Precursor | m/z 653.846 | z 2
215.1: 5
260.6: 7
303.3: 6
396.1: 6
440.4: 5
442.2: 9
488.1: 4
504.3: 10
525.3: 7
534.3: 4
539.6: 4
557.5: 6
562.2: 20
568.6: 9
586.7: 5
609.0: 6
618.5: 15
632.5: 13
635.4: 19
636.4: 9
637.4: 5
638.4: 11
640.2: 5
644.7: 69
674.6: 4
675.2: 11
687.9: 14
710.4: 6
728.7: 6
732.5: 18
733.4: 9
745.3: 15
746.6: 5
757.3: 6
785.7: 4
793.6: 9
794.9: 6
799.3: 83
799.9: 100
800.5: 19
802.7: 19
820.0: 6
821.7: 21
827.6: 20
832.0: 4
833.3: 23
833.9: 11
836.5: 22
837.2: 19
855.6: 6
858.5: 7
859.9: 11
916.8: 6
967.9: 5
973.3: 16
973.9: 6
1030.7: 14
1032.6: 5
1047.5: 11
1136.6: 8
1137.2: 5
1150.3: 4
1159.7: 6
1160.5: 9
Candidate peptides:
#1 AVYDLLQDELK, 0.99
Modified residues: none
Elemental formula: C59H95N13O20
Calculated monoisotopic mass: 1305.6816 Da
Share of listed intensity explained: 24%
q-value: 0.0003
Measured neutral mass: 1305.677 Da
Residues whose order the peaks leave open: D8-E9
Peak assignments:
- prec-H2O^2+, 644.7
- b5, 562.2
- y8, 973.3
- y6, 745.3
- y10^2+, 618.5
- b6, 675.2
- b9, 1047.5
- y4, 504.3
- b10, 1160.5
- y9^2+, 568.6
- y9, 1136.6
- y7, 858.5
- a5, 534.3

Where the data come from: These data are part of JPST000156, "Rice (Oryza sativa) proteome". Sample from Oryza sativa. Conditions of this sample: material: undifferentiated cultured cells; extract: tryptic digest; fraction: IEF fraction 1. The protein sample was treated with trypsin for digestion. MS instrument: LTQ Orbitrap. Fragment m/z values are accurate only to about 0.5.